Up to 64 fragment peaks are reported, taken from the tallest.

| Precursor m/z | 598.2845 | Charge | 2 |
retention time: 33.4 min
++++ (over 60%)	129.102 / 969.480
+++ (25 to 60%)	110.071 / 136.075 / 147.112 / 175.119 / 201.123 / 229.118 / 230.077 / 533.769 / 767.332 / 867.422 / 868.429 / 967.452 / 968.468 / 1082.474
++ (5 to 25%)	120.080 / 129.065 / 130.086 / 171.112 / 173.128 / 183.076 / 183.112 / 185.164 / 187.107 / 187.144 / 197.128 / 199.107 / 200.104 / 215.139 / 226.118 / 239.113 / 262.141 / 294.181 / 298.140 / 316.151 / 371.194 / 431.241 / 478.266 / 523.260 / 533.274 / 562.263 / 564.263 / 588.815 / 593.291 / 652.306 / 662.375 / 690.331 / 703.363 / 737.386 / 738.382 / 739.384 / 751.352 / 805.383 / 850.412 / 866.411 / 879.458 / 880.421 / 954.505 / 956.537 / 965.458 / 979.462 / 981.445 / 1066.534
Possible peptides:
1. IN(deam)SIDEYANR (0.99)
Modified residues: deamidation on N2
Chemical formula: C50H78N14O20
Monoisotopic mass: 1194.5517 Da
Error: +2.3 ppm
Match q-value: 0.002
Observed mass: 1194.554 Da
Order not fixed by the main ion series: Y7-N9
Fragment annotation:
136.075 Imm-Y
175.119 y1
201.123 a2
229.118 b2
298.140 b3-H2O
316.151 b3
523.260 y4
652.306 y5
767.332 y6
880.421 y7
967.452 y8
1082.474 y9

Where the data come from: For digestion, trypsin was used. The instrument used was Orbitrap Fusion Lumos.